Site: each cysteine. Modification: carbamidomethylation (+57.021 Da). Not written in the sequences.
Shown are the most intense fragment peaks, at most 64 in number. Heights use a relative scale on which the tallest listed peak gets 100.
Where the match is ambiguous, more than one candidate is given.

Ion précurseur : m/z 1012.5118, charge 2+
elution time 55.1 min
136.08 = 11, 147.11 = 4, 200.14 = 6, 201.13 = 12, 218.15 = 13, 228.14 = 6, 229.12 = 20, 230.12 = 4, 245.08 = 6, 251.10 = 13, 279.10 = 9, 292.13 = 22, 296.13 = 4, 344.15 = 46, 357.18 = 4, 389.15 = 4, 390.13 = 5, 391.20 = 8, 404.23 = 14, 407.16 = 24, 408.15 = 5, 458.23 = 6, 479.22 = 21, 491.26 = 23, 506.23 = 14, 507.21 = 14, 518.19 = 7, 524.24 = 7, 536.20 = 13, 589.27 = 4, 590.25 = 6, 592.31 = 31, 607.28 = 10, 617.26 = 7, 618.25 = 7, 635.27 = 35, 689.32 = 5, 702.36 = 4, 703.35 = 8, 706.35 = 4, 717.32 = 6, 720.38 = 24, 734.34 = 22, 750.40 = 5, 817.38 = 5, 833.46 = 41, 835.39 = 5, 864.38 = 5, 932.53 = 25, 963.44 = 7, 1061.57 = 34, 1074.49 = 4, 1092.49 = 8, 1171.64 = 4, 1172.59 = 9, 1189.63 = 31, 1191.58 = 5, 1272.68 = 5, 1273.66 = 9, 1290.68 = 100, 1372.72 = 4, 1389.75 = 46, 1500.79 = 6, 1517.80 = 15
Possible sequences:
#1 VEDYQVTQEVLQTSWAK [firm]
Modified residues: none
Molecular formula: C90H138N22O31
Precursor mass error: +9.5 ppm
Intensity explained: 92%
Bond coverage: 15 of 16
Protein match: Uncharacterized protein C6orf141 (C6orf141, Q5SZD1)
Residues: 162-178
Taxon: Homo sapiens
Observed mass: 2023.009 Da
Interpreted peaks: 147.11 [y1], 218.15 [y2], 404.23 [y3], 491.26 [y4], 592.31 [y5], 720.38 [y6], 833.46 [y7], 932.53 [y8], 1061.57 [y9], 1189.63 [y10], 1290.68 [y11], 1389.75 [y12], 1517.80 [y13], 229.12 [b2], 344.15 [b3], 507.21 [b4], 635.27 [b5], 734.34 [b6], 835.39 [b7], 963.44 [b8], 1092.49 [b9], 200.14 [y2-H2O], 702.36 [y6-H2O], 703.35 [y6-NH3], 1172.59 [y10-NH3], 1272.68 [y11-H2O], 1273.66 [y11-NH3], 1372.72 [y12-NH3], 1500.79 [y13-NH3], 750.40 [y13-H2O²⁺], 617.26 [b5-H2O], 618.25 [b5-NH3], 717.32 [b6-NH3], 817.38 [b7-H2O], 1074.49 [b9-H2O], 201.13 [a2], 479.22 [a4], 228.14 [int QV], 230.12 [int TQ], 245.08 [int ED], 251.10 [int DY-CO], 279.10 [int DY], 292.13 [int YQ], 357.18 [int QEV], 391.20 [int YQV], 407.16 [int DYQ], 458.23 [int VTQE], 506.23 [int DYQV], 536.20 [int EDYQ], 136.08 [imm(Y)]

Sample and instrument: Sample from Homo sapiens. Protein cleavage by trypsin. Fragment ions were generated by HCD.